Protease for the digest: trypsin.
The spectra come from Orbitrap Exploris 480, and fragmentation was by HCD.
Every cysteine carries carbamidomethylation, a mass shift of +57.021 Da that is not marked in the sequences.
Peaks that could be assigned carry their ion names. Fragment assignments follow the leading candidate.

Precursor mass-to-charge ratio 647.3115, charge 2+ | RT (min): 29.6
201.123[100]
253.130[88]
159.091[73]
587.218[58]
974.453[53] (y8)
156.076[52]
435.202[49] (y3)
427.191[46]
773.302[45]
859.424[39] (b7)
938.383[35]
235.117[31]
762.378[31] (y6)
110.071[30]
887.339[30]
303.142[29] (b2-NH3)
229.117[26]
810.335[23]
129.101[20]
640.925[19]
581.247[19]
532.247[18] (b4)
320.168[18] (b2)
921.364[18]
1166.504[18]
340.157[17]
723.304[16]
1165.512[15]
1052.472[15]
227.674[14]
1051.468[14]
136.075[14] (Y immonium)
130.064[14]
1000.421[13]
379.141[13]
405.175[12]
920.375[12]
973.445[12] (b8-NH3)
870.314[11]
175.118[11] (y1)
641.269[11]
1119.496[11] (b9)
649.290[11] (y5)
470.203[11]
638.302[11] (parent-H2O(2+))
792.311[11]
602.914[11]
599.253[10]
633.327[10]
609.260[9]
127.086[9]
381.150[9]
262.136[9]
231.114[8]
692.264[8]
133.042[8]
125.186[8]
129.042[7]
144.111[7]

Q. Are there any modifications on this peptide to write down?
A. None.

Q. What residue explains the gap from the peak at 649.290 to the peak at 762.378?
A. It works out to 113.088, which fits leucine or isoleucine (L/I) (residue mass 113.084).

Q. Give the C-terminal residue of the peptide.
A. The residue is arginine (R).

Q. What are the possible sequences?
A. YRPDLVDMER, confident, 98%